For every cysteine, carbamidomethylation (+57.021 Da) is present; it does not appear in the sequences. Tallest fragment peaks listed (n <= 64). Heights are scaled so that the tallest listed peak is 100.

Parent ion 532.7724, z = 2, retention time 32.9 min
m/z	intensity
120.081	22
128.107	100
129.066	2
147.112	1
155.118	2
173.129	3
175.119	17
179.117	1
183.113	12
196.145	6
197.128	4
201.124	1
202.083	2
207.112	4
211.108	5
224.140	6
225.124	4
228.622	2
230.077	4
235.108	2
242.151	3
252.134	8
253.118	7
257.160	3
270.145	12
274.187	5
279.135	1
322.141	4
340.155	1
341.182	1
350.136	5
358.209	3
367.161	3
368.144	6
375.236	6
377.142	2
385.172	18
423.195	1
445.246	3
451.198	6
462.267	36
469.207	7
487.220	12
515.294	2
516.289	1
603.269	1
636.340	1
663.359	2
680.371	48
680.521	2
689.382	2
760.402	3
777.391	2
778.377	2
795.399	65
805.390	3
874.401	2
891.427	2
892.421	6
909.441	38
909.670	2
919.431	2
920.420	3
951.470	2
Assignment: (+42.01)-LNDFASTVR, probability 70%
Measured neutral mass: 1063.530 Da
Labelled peaks:
mz,ion
128.107,a1
795.399,y7
680.371,y6
909.441,y8
462.267,y4
120.081,imm F
385.172,b3
175.119,y1
183.113,internal TV-H2O
270.145,b2
252.134,b2-H2O
253.118,b2-NH3
375.236,y3
892.421,y8-NH3
368.144,b3-NH3
274.187,y2
230.077,internal ND
358.209,y3-NH3
367.161,b3-H2O
257.160,y2-NH3
445.246,y4-NH3
242.151,a2
173.129,internal TV-CO
778.377,y7-NH3
777.391,y7-H2O
891.427,y8-H2O
515.294,y5-H2O
202.083,internal ND-CO
201.124,internal TV

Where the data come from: The sample was obtained from Homo sapiens. Sample details: strain: A431; treatment: BH3-mimetic cocktail (ABT-737 plus S63845); dose: 2.5 µM ABT-737, 0.5 µM S63845. The peptides result from digestion with trypsin. The measurements used Orbitrap Eclipse as the mass spectrometer and HCD for fragmentation.